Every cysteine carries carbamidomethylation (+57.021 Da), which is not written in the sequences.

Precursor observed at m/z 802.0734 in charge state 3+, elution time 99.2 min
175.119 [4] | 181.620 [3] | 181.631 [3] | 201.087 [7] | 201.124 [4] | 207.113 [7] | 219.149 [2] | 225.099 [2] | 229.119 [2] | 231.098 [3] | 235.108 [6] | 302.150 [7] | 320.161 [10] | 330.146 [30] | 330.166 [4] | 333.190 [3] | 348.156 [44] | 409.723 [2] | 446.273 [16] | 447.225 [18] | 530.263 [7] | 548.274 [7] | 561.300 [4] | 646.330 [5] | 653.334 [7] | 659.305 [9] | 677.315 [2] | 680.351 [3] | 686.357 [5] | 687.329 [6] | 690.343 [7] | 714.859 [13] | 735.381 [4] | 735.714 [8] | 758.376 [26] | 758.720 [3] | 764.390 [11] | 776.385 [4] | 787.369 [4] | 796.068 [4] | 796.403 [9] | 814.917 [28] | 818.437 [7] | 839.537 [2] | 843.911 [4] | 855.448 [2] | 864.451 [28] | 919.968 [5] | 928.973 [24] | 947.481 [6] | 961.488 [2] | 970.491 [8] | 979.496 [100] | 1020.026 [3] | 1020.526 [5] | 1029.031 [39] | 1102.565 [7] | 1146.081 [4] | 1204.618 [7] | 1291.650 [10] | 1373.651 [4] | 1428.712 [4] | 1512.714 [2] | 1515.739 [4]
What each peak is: 175.119 (y1+); 333.190 (y3+); 446.273 (y4+); 561.300 (y5+); 690.343 (y6+); 818.437 (y7+); 409.723 (y7++); 947.481 (y8+); 1204.618 (y11+); 1291.650 (y12+); 646.330 (y12++); 1428.712 (y13+); 714.859 (y13++); 1515.739 (y14+); 758.376 (y14++); 814.917 (y15++); 864.451 (y16++); 928.973 (y17++); 979.496 (y18++); 1029.031 (y19++); 686.357 (y19+++); 1102.565 (y20++); 735.381 (y20+++); 1146.081 (y21++); 764.390 (y21+++); 201.087 (b2+); 348.156 (b3+); 447.225 (b4+); 548.274 (b5+); 677.315 (b6+); 776.385 (b7+); 855.448 (y16-H2O++); 919.968 (y17-H2O++); 970.491 (y18-H2O++); 1020.026 (y19-H2O++); 1020.526 (y19-NH3++); 330.146 (b3-H2O+); 530.263 (b5-H2O+); 659.305 (b6-H2O+); 320.161 (a3+); 796.068 (precursor-H2O+++); 796.403 (precursor-NH3+++); 201.124 (internal VT); 207.113 (internal SF-CO); 225.099 (internal SH); 229.119 (internal EV); 231.098 (internal TE); 235.108 (internal SF); 330.166 (internal VTE); 735.714 (y20+++ isotope)
Possible identities:
1. [Acetyl]-ASFVTEVLSHSGSLEKEDLGTR - 0.99
Mods: acetylation on the N-terminus
Molecular formula: C103H166N28O38
Calculated mass: 2403.1918 Da
Error: +2.7 ppm
Intensity explained: 92%
Bonds covered: 18 of 21
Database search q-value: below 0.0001
Precursor neutral mass: 2403.198 Da

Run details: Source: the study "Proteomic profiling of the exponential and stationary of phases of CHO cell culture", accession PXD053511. Derived from Cricetulus griseus. Sample conditions: strain: CHO-K1GS (non-antibody producing); material: cell pellet; medium: CD FortiCHO with 4 mM L-glutamine; treatment: cycloheximide before harvest; dose: 100 µg/ml for 5 min; time: 96 h (exponential phase). Protease for the digest: trypsin. Fragmentation by HCD; spectra measured on Orbitrap Eclipse.